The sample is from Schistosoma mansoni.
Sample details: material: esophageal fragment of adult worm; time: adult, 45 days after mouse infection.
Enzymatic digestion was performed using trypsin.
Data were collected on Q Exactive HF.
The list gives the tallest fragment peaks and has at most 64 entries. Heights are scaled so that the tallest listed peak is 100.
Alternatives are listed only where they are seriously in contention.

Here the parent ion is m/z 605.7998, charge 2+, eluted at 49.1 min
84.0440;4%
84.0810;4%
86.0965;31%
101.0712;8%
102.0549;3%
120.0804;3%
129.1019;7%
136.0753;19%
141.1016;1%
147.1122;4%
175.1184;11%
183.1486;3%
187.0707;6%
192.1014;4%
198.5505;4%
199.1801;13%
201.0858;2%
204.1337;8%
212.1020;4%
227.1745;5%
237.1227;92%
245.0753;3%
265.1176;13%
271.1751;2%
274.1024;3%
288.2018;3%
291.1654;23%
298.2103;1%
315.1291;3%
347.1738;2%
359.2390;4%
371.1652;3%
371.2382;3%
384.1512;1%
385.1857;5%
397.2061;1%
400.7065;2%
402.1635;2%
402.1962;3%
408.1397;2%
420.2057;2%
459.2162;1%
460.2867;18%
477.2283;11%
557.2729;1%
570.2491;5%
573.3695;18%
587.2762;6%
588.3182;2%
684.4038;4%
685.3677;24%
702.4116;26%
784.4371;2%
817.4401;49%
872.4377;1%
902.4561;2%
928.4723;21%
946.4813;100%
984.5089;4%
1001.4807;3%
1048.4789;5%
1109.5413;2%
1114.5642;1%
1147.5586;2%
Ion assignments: y1 at 175.1184, y2 at 288.2018, y3 at 359.2390, y4 at 460.2867, y5 at 573.3695, y6 at 702.4116, y7 at 817.4401, y8 at 946.4813, y9 at 1109.5413, b2 at 265.1176, y2-NH3 at 271.1751, y6-H2O at 684.4038, y7-NH3++ at 400.7065, y8-H2O at 928.4723, a2 at 237.1227, int ED at 245.0753, int YED at 408.1397, immonium E-H2O at 84.0440, immonium L/I at 86.0965, immonium E at 102.0549, immonium Y at 136.0753
Leading candidate: TYEDEITALR - 0.99
Modified residues: none
Mass error: -2.2 ppm
Explained intensity: 68%
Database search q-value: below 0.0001
Protein match: LTD domain-containing protein (A0A5K4FFR4)
Measured neutral mass: 1209.585 Da
Residues the ladder does not order: none
Likely also present: LIAEVPPIAC(+57.02)K/2 at m/z 605.85, with y1 at 147.1122, b2 at 227.1745, b3 at 298.2103, y5 at 588.3182, y6 at 685.3677, y7 at 784.4371, y9 at 984.5089